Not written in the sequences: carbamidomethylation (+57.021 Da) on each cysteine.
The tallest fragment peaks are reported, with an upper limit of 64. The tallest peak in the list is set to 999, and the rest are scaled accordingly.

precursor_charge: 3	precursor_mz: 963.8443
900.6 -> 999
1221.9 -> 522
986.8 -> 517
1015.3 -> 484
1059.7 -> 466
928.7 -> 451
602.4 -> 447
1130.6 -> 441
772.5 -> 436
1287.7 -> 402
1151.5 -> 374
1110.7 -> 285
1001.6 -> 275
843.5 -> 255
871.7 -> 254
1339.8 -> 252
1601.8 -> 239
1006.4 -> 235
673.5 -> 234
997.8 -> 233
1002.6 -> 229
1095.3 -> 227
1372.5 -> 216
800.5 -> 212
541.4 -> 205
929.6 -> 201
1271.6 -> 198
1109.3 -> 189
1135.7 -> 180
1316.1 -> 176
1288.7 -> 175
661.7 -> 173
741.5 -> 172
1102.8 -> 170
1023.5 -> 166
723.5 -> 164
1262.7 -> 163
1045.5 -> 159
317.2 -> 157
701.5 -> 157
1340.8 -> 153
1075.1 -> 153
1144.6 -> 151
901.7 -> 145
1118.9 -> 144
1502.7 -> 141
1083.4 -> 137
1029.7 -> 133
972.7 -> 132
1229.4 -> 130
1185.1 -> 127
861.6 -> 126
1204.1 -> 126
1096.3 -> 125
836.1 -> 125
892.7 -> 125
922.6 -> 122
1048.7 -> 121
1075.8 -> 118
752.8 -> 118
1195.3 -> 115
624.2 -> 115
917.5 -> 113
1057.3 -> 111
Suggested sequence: SGDAPITVQQLGTAYVSAT(fo)TGAVATALGLK
Certainty: 40%
Could also be: SGDAPITVQQLGTAYVSATT(fo)GAVATALGLK [30%]; SGDAPITVQQLGTAYVS(fo)ATTGAVATALGLK [20%]; another sequence or form [10%]
These differ only in where the modification sits.
Observed mass: 2888.511 Da
Fragment annotation (best match): {"317.2": "y3", "602.4": "y6", "673.5": "y7", "772.5": "y8", "843.5": "y9", "900.6": "y10", "1001.6": "y11", "1130.6": "y12", "1288.7": "y14", "1075.1": "y22^2+", "541.4": "b6", "741.5": "b8", "1110.7": "b11", "1339.8": "b14", "1502.7": "b15", "1601.8": "b16", "1059.7": "b22^2+", "1109.3": "b23^2+", "1144.6": "b24^2+", "1195.3": "b25^2+", "1372.5": "b29^2+", "723.5": "b8-18", "836.1": "b17-18^2+", "871.7": "b18-18^2+", "986.8": "b20-18^2+", "1015.3": "b21-18^2+", "1135.7": "b24-18^2+", "1221.9": "b26-18^2+", "1316.1": "y27^2+ or b28^2+", "901.7": "y10 13C", "1340.8": "b14 13C"}

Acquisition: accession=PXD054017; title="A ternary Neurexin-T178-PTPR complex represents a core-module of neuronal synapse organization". Species listed for the study: Mus musculus and Rattus norvegicus. Sample conditions: material: brain membrane fraction; treatment: affinity purification with anti-NRX3; method: Orbitrap Elite, CID top10. The protease here was trypsin. Fragment tolerance: 0.5 m/z.